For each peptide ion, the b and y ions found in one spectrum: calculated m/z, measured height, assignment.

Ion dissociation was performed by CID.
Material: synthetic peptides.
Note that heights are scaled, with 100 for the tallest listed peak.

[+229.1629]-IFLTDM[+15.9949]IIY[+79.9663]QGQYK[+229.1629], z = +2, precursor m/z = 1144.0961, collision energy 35
343.25: 4 <b1>
376.28: 6 <y1>
490.32: 8 <b2>
539.34: 7 <y2>
603.41: 9 <b3>
604.80: 2 <y7 2+>
667.40: 2 <y3>
704.45: 7 <b4>
724.42: 11 <y4>
819.48: 40 <b5>
852.48: 8 <y5>
899.44: 1 <y12 2+>
966.52: 6 <b6>
972.97: 2 <y13 2+>
1079.60: 26 <b7>
1095.51: 100 <y6>
1192.68: 10 <b8>
1208.59: 13 <y7>
1321.68: 7 <y8>
1435.71: 5 <b9>
1468.71: 18 <y9>
1563.77: 4 <b10>
1583.74: 4 <y10>
1620.79: 5 <b11>
1684.79: 5 <y11>
1748.85: 2 <b12>
1797.87: 3 <y12>
1911.92: 3 <b13>
1944.94: 5 <y13>

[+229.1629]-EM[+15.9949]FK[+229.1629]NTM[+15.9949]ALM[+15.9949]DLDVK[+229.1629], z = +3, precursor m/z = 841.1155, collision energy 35
376.28: 20 <y1>
475.34: 100 <y2>
590.37: 20 <y3>
703.46: 60 <y4>
722.37: 20 <b8 2+>
778.91: 40 <b9 2+>
818.48: 20 <y5>
909.95: 40 <b11 2+>
966.49: 20 <b12 2+>
1024.00: 40 <b13 2+>
1073.54: 20 <b14 2+>

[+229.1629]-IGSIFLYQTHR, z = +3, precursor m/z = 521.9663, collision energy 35
156.59: 3 <y2 2+>
175.12: 10 <y1>
271.15: 2 <y4 2+>
312.18: 27 <y2>
343.25: 4 <b1>
352.68: 21 <y5 2+>
400.28: 3 <b2>
409.22: 17 <y6 2+>
413.23: 44 <y3>
482.75: 16 <y7 2+>
487.31: 12 <b3>
541.28: 46 <y4>
582.81: 3 <y9 2+>
600.39: 67 <b4>
611.32: 8 <y10 2+>
695.39: 12 <b10 2+>
704.35: 100 <y5>
747.46: 75 <b5>
817.43: 21 <y6>
860.54: 43 <b6>
964.50: 3 <y7>
1023.61: 4 <b7>
1151.67: 1 <b8>
1252.71: 1 <b9>

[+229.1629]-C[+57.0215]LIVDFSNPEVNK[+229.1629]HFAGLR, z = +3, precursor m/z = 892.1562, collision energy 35
288.20: 2 <y2>
345.22: 5 <y3>
390.20: 18 <b1>
416.26: 7 <y4>
503.28: 18 <b2>
529.33: 28 <y7 2+>
563.33: 10 <y5>
586.35: 6 <y8 2+>
616.37: 29 <b3>
635.88: 37 <y9 2+>
700.39: 20 <y6>
715.44: 21 <b4>
748.93: 54 <y11 2+>
805.95: 21 <y12 2+>
830.46: 73 <b5>
849.47: 24 <y13 2+>
923.00: 100 <y14 2+>
977.53: 12 <b6>
980.52: 22 <y15 2+>
988.04: 16 <b13 2+>
1030.05: 35 <y16 2+>
1056.57: 10 <b14 2+>
1057.65: 10 <y7>
1064.56: 10 <b7>
1086.59: 18 <y17 2+>
1130.10: 10 <b15 2+>
1143.13: 26 <y18 2+>
1165.62: 12 <b16 2+>
1171.69: 12 <y8>
1178.61: 23 <b8>
1194.13: 11 <b17 2+>
1250.67: 33 <b18 2+>
1270.76: 6 <y9>
1275.66: 2 <b9>
1399.80: 2 <y10>
1404.70: 4 <b10>
1496.85: 16 <y11>
1610.90: 2 <y12>
1697.93: 1 <y13>
1975.07: 1 <b13>

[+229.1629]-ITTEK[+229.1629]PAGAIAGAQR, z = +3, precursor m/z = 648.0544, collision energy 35
303.18: 1 <y2>
343.25: 17 <b1>
374.21: 1 <y3>
431.24: 8 <y4>
444.30: 9 <b2>
456.26: 2 <y10 2+>
502.27: 30 <y5>
516.33: 68 <b5 2+>
545.35: 7 <b3>
564.86: 5 <b6 2+>
600.37: 19 <b7 2+>
615.36: 19 <y6>
628.88: 21 <b8 2+>
634.89: 44 <y11 2+>
664.40: 30 <b9 2+>
674.39: 26 <b4>
686.39: 8 <y7>
699.41: 8 <y12 2+>
720.94: 43 <b10 2+>
743.42: 18 <y8>
749.93: 14 <y13 2+>
756.46: 33 <b11 2+>
784.97: 20 <b12 2+>
800.45: 100 <y14 2+>
814.45: 6 <y9>
820.49: 23 <b13 2+>
884.52: 51 <b14 2+>
911.51: 60 <y10>
1031.65: 3 <b5>

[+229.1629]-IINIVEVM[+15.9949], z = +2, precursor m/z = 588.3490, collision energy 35
166.05: 5 <y1>
265.12: 44 <y2>
343.25: 4 <b1>
394.16: 18 <y3>
456.34: 61 <b2>
493.23: 11 <y4>
570.38: 10 <b3>
606.32: 1 <y5>
683.47: 14 <b4>
720.36: 3 <y6>
782.53: 59 <b5>
833.44: 2 <y7>
911.58: 99 <b6>
1010.64: 100 <b7>

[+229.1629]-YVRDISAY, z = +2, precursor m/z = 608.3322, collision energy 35
182.08: 5 <y1>
253.12: 5 <y2>
340.15: 1 <y3>
382.22: 100 <b4 2+>
393.23: 9 <b1>
438.76: 6 <b5 2+>
453.23: 1 <y4>
482.28: 26 <b6 2+>
492.30: 13 <b2>
517.80: 54 <b7 2+>
648.40: 1 <b3>
724.36: 4 <y6>
763.43: 6 <b4>
823.43: 12 <y7>
876.51: 3 <b5>
963.55: 5 <b6>
1034.58: 5 <b7>

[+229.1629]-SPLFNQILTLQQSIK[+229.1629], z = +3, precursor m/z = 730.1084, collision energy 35
317.20: 2 <b1>
352.73: 1 <y4 2+>
376.28: 100 <y1>
414.26: 2 <b2>
416.76: 4 <y5 2+>
473.30: 10 <y6 2+>
489.36: 65 <y2>
523.82: 5 <y7 2+>
527.34: 5 <b3>
576.39: 42 <y3>
580.37: 3 <y8 2+>
636.91: 3 <y9 2+>
674.41: 10 <b4>
700.94: 6 <y10 2+>
704.45: 32 <y4>
788.45: 2 <b5>
831.49: 2 <y12 2+>
832.51: 29 <y5>
888.04: 1 <y13 2+>
916.51: 7 <b6>
945.59: 3 <y6>
1029.59: 8 <b7>
1046.64: 5 <y7>
1142.68: 13 <b8>
1159.72: 3 <y8>
1243.72: 4 <b9>
1356.81: 13 <b10>
1484.87: 2 <b11>

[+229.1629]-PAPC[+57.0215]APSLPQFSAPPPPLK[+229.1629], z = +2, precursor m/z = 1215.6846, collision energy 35
376.28: 3 <y1>
398.26: 4 <b2>
489.36: 1 <y2>
586.41: 7 <y3>
655.34: 4 <b4>
683.47: 37 <y4>
726.38: 11 <b5>
780.52: 26 <y5>
877.57: 100 <y6>
910.47: 7 <b7>
948.61: 5 <y7>
1017.06: 2 <y17 2+>
1023.55: 36 <b8>
1035.64: 4 <y8>
1120.60: 1 <b9>
1182.71: 9 <y9>
1248.66: 3 <b10>
1395.73: 5 <b11>
1407.82: 20 <y11>
1482.76: 10 <b12>
1520.90: 1 <y12>
1553.80: 62 <b13>
1650.85: 6 <b14>
1704.99: 7 <y14>

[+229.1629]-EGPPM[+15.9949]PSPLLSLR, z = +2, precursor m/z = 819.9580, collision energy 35
288.20: 6 <y2>
359.21: 93 <b1>
375.24: 13 <y3>
393.25: 4 <y7 2+>
416.23: 79 <b2>
441.77: 1 <y8 2+>
488.32: 20 <y4>
513.29: 13 <b3>
515.29: 3 <y9 2+>
563.82: 3 <y10 2+>
601.40: 6 <y5>
610.34: 4 <b4>
612.34: 23 <y11 2+>
640.86: 22 <y12 2+>
698.46: 32 <y6>
757.38: 79 <b5>
785.49: 9 <y7>
854.43: 3 <b6>
882.54: 100 <y8>
941.46: 25 <b7>
1029.58: 4 <y9>
1126.63: 17 <y10>
1151.60: 18 <b9>
1223.68: 53 <y11>
1264.68: 30 <b10>
1280.70: 81 <y12>
1351.71: 6 <b11>
1464.80: 23 <b12>

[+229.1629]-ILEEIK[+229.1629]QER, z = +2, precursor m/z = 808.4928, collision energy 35
343.25: 50 <b1>
432.22: 12 <y3>
451.78: 6 <y5 2+>
456.34: 30 <b2>
516.31: 18 <y6 2+>
580.83: 40 <y7 2+>
585.38: 62 <b3>
592.89: 12 <b6 2+>
637.37: 24 <y8 2+>
656.92: 18 <b7 2+>
714.42: 76 <b4>
721.44: 88 <b8 2+>
789.48: 40 <y4>
827.51: 14 <b5>
902.56: 68 <y5>
1031.60: 60 <y6>
1160.65: 48 <y7>
1184.77: 22 <b6>
1273.73: 100 <y8>
1312.82: 8 <b7>
1441.87: 92 <b8>

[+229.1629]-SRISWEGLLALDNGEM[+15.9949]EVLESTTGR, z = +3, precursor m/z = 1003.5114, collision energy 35
434.24: 1 <y4>
473.30: 2 <b2>
494.77: 4 <b6 2+>
521.27: 6 <y5>
523.29: 3 <b7 2+>
579.83: 8 <b8 2+>
586.39: 2 <b3>
636.37: 10 <b9 2+>
650.31: 5 <y6>
662.81: 1 <y12 2+>
671.89: 11 <b10 2+>
673.42: 2 <b4>
728.43: 6 <b11 2+>
763.39: 9 <y7>
777.34: 3 <y14 2+>
785.94: 38 <b12 2+>
833.88: 1 <y15 2+>
842.96: 12 <b13 2+>
859.50: 5 <b5>
862.46: 6 <y8>
869.40: 4 <y16 2+>
871.48: 6 <b14 2+>
925.94: 2 <y17 2+>
936.00: 11 <b15 2+>
982.49: 100 <y18 2+>
988.54: 3 <b6>
991.51: 7 <y9>
1045.56: 3 <b7>
1074.04: 10 <b17 2+>
1075.52: 2 <y20 2+>
1123.57: 6 <b18 2+>
1138.54: 6 <y10>
1158.65: 6 <b8>
1168.56: 2 <y21 2+>
1180.11: 8 <b19 2+>
1212.07: 2 <y22 2+>
1244.63: 11 <b20 2+>
1267.58: 4 <y11>
1268.62: 3 <y23 2+>
1271.73: 3 <b9>
1288.15: 2 <b21 2+>
1324.60: 8 <y12>
1338.67: 1 <b22 2+>
1342.77: 3 <b10>
1346.67: 1 <y24 2+>
1389.20: 2 <b23 2+>
1417.71: 4 <b24 2+>
1438.65: 10 <y13>
1455.85: 2 <b11>
1553.67: 6 <y14>
1570.88: 2 <b12>
1666.76: 2 <y15>
1737.80: 2 <y16>
1850.88: 2 <y17>